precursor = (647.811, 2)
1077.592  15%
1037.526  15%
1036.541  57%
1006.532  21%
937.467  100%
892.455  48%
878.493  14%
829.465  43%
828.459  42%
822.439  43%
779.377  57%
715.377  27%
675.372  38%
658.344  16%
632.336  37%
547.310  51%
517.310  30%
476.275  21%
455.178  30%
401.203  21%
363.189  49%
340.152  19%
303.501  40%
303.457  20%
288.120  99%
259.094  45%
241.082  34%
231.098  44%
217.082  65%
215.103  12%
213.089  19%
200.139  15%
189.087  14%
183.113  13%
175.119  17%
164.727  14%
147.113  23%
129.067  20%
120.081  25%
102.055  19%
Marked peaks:
| m/z | ion |
|---|---|
| 147.113 | y1 |
| 363.189 | y3 |
| 476.275 | y4 |
| 547.310 | y5 |
| 675.372 | y6 |
| 822.439 | y7 |
| 937.467 | y8 |
| 1036.541 | y9 |
| 259.094 | b2 |
| 658.344 | y6-NH3 |
| 241.082 | b2-H2O |
| 340.152 | b3-H2O |
| 455.178 | b4-H2O |
| 102.055 | a1 |
| 231.098 | a2 |
| 215.103 | internal-VD |
| 120.081 | imm F |
What it could be: {"EEVDFQALSEK": "99%"}
Calculated mass: 1293.6089 Da
Explained intensity: 47%
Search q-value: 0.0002
Source protein: Suppressor of fused homolog (Su(fu), Q9VG38)
Protein positions: 282-292
Taxon: Drosophila melanogaster
Measured neutral mass: 1293.607 Da
Stretches of unproven order: S9-E10
Likely co-fragmented peptide: TDALLM(ox)DTLQR, charge 2, m/z 646.83; its peaks: y1 175.119, b2 217.082, b3 288.120, b4 401.203, y4 517.310, y5 632.336, y6 779.377, y7 892.455

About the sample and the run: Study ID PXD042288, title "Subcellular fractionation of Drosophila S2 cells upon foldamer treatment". The sample derives from Drosophila melanogaster. Conditions of this sample: material: cultured cells; medium: Schneider's Drosophila medium; time: 48 h. Digested with trypsin. Which instrument and fragmentation? Q Exactive HF and HCD.